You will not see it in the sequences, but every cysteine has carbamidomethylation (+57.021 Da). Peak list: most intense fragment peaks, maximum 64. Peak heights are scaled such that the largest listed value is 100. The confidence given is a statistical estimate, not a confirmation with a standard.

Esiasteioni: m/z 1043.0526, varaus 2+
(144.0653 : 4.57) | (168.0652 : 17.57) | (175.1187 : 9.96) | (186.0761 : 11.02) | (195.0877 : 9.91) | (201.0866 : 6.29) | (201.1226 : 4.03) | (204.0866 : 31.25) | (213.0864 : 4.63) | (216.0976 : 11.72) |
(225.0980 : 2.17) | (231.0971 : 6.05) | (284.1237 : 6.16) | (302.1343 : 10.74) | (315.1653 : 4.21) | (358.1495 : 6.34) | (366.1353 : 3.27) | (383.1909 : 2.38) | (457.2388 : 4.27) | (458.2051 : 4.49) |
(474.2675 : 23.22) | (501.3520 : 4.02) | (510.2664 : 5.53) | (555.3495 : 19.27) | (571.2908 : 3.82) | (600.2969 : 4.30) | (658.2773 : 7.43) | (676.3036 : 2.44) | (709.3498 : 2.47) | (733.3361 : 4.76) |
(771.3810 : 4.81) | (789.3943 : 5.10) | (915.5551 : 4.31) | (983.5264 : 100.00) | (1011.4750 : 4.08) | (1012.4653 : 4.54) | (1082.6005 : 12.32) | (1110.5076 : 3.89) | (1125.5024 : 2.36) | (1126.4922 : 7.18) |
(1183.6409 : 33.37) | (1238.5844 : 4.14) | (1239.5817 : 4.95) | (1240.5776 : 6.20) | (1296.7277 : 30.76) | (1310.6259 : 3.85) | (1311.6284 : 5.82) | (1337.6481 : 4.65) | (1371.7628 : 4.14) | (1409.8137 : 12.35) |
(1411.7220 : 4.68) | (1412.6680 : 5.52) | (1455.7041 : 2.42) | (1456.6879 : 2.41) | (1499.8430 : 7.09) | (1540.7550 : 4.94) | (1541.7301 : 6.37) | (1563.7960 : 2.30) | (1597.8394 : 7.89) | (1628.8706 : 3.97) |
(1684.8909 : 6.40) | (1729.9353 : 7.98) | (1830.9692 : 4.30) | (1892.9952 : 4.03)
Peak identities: [(983.5264, "y10"), (1183.6409, "y12"), (1296.7277, "y13"), (474.2675, "y4"), (1409.8137, "y14"), (1082.6005, "y11"), (302.1343, "b3"), (175.1187, "y1"), (1684.8909, "y17"), (201.0866, "b2"), (284.1237, "b3-H2O"), (231.0971, "ET internal"), (510.2664, "PGANAV internal"), (213.0864, "ET-H2O internal"), (457.2388, "y4-NH3"), (201.1226, "TV internal"), (1892.9952, "b20-H2O"), (676.3036, "b7"), (383.1909, "b4-H2O")]
Putative peptide: AETVSGMILTVPGANAVPTTR
P(correct): 99%
Chemical formula: C89H153N25O30S
Precursor error: -1.4 ppm
Species: Dreissena polymorpha
Precursor neutral mass: 2084.091 Da
Cleavage: one end was not made by the enzyme
Residues whose order the peaks leave open: A1-E2, S5-M7, P12-V17, P18-T20

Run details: The sample was sourced from Dreissena polymorpha. Protease for the digest: trypsin. For these measurements the instrument was Q Exactive HF.